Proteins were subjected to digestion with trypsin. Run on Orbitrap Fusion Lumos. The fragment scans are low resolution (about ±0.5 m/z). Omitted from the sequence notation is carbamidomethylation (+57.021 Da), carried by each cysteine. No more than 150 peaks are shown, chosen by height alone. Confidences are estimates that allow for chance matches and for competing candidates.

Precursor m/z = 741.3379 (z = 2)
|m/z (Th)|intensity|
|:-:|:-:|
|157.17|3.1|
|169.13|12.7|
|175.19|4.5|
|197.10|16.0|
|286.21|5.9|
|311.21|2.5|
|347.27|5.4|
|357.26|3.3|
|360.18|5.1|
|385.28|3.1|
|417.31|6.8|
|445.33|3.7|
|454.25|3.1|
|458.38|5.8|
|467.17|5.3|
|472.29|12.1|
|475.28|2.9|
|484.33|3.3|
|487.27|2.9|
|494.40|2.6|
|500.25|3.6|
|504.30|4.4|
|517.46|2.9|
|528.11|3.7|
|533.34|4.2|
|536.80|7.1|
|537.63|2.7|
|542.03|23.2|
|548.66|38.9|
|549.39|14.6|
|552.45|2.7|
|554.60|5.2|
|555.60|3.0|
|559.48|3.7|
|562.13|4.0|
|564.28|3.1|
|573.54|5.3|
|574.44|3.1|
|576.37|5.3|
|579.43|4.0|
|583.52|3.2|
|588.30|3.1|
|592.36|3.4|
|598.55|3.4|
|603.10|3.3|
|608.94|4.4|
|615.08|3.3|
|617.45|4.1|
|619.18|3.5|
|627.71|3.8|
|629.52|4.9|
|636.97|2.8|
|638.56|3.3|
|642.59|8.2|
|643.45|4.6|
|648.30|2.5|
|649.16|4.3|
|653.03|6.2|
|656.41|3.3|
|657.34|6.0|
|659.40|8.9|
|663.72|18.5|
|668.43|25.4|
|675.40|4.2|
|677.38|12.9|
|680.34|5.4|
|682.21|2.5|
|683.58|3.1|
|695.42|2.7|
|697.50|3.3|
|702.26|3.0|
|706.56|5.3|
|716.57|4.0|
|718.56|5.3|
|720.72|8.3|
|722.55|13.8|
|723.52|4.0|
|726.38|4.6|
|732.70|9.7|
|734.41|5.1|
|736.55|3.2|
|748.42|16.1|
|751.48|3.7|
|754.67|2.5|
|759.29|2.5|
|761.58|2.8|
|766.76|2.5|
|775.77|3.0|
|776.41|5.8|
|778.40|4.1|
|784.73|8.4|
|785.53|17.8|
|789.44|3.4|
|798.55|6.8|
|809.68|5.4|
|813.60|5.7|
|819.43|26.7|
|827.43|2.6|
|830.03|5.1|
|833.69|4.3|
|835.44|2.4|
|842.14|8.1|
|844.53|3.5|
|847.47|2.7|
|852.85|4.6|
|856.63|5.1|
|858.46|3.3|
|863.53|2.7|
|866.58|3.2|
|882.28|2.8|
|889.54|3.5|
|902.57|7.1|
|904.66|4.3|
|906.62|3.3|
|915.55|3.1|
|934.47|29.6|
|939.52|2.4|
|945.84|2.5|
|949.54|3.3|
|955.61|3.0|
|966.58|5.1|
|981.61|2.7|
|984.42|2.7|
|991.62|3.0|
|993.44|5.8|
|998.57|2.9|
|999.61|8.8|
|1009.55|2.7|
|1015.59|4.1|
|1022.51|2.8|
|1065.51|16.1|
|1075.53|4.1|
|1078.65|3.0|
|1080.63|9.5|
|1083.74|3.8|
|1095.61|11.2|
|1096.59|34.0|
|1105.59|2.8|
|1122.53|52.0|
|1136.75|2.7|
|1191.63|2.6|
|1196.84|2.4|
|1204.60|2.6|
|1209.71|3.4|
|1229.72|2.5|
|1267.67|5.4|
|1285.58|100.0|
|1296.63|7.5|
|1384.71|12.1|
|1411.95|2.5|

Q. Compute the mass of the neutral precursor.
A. Taking the proton mass 1.00728 off the m/z and then multiplying by 2 gives 1480.661 Da.

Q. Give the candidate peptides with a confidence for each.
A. PVYGMDAATNDATR
Match probability: 0.99

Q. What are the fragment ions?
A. 157.17: y(1)-H2O | 169.13: a(2) | 175.19: y(1) | 197.10: b(2) | 347.27: y(3) | 360.18: b(3) | 417.31: b(4) | 576.37: y(5) | 659.40: y(6)-H2O | 677.38: y(6) | 732.70: prec-H2O++ | 734.41: b(7) | 748.42: y(7) | 819.43: y(8) | 934.47: y(9) | 1065.51: y(10) | 1122.53: y(11) | 1285.58: y(12) | 1384.71: y(13)